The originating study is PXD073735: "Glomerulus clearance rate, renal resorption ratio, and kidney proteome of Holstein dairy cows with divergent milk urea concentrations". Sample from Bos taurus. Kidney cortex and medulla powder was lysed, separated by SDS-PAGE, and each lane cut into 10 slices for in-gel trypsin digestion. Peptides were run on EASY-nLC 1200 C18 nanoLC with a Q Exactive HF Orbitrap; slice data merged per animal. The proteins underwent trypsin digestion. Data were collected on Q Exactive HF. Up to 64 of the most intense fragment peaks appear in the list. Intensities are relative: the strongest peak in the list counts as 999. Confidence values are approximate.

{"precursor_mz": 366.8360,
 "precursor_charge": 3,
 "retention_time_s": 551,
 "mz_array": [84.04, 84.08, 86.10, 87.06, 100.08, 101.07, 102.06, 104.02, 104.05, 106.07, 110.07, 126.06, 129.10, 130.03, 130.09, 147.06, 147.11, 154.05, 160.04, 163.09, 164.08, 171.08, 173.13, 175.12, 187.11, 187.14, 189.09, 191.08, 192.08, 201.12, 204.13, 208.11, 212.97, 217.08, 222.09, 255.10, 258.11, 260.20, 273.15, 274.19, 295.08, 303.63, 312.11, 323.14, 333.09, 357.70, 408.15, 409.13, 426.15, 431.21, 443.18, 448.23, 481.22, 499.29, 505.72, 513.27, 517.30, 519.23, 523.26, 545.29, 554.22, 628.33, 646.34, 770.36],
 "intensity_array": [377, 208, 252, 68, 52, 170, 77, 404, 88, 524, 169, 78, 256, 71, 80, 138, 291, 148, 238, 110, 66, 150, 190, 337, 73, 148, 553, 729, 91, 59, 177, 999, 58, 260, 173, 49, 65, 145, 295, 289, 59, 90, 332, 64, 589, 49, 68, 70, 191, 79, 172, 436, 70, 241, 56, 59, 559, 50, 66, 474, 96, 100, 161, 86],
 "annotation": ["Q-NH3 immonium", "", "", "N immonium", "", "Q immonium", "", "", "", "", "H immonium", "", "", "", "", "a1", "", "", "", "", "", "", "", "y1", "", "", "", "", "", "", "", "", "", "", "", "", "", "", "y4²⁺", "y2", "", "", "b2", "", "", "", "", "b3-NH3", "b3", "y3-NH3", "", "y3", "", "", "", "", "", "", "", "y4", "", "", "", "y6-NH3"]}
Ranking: {"C(+71.04)HNQPC(+71.04)VR": 0.99}
Elemental formula: C43H71N17O13S2
Calculated monoisotopic mass: 1097.4859 Da
Mass error: +0.3 ppm
Matched intensity: 27%
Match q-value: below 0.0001
Protein match: Ig-like domain-containing protein (A0AAA9T0J6)
Taxon: Bos taurus
Observed mass: 1097.486 Da
Residues the ladder does not order: C1-H2